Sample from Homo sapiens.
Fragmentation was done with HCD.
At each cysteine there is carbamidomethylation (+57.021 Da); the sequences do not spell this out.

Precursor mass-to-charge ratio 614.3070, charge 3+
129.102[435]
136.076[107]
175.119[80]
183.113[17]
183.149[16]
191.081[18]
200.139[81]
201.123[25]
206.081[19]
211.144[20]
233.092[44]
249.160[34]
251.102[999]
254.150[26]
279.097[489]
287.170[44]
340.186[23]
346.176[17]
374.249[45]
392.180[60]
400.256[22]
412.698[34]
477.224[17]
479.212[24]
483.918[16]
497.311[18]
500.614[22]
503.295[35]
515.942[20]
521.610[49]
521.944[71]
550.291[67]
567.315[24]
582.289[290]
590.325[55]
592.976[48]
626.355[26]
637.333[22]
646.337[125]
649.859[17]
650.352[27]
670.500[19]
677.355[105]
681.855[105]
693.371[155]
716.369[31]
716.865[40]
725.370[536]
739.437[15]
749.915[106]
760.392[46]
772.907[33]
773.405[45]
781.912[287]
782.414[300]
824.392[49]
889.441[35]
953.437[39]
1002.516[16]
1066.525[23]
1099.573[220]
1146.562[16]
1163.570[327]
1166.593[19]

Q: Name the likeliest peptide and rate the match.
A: DYISAKPLEMSSEAKAT
Estimated confidence: 0.99

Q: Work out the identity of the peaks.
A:
136.076  Imm-Y
183.113  int. IS-18
183.149  int. PL-28
200.139  int. AK
201.123  int. IS
211.144  int. PL
251.102  a2
279.097  b2
340.186  int. PLE
392.180  b3
400.256  int. ISAK
412.698  y8^2
477.224  y9^2
479.212  b4
483.918  y14^3
521.610  y15^3
521.944  y15^3 iso1
582.289  y11^2
637.333  y12-18^2
646.337  y12^2
681.855  y13^2
716.369  y14-18^2
716.865  y14-17^2
725.370  y14^2
772.907  y15-18^2
773.405  y15-17^2
781.912  y15^2
782.414  y15^2 iso1
824.392  y8
953.437  y9
1066.525  y10
1146.562  y11-17
1163.570  y11